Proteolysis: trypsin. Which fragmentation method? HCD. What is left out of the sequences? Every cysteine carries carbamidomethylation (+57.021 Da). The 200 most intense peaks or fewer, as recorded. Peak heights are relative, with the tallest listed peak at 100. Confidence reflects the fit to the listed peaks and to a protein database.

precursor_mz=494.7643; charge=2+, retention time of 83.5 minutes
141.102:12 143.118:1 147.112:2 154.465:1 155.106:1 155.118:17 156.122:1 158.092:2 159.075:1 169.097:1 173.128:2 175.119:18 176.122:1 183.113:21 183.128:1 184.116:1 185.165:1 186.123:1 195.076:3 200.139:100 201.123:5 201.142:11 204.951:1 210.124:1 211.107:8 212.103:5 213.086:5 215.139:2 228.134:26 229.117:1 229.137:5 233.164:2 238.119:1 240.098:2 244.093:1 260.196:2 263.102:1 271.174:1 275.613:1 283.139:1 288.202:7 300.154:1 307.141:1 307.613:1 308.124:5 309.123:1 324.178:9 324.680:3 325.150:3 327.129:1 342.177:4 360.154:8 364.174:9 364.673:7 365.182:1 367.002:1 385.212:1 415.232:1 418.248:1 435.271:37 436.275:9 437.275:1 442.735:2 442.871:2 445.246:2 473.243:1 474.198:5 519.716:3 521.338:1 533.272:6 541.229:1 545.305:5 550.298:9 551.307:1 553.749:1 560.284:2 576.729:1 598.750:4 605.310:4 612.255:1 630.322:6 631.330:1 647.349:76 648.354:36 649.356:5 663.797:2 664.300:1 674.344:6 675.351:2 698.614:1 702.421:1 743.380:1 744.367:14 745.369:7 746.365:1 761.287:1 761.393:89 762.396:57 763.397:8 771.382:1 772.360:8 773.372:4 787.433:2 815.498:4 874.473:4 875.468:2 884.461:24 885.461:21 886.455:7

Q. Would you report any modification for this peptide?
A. None to report.

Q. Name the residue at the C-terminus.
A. Arginine (R)

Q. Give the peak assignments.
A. y1 +R = 175.119; y2 +I = 288.202; y3 +F = 435.271; y4 +D = 550.298; y5 +P = 647.349; y5++ = 324.178; y6 +N = 761.393; y7 +I = 874.473; b2 +NI = 228.134; b3 +N = 342.177; y1-NH3 = 158.092; y2-NH3 = 271.174; y3-NH3 = 418.248; y4-NH3 = 533.272; y5-NH3 = 630.322; y6-H2O = 743.380; y6-NH3 = 744.367; b2-H2O = 210.124; b2-NH3 = 211.107; b3-NH3 = 325.150; a2 = 200.139; internal NP = 212.103; internal PD = 213.086; internal DF = 263.102; internal NPD = 327.129; internal PDF = 360.154; internal NPDF = 474.198; y1 iso1 = 176.122; a2 iso1 = 201.142; b2 iso1 = 229.137; y5++ iso1 = 324.680; y3 iso1 = 436.275; y3 iso2 = 437.275; y5-NH3 iso1 = 631.330; y5 iso1 = 648.354; y5 iso2 = 649.356; y6-NH3 iso1 = 745.369; y6 iso1 = 762.396; y6 iso2 = 763.397

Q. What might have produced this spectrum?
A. NINPDFIR - 0.99

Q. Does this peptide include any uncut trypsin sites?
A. No missed cleavages.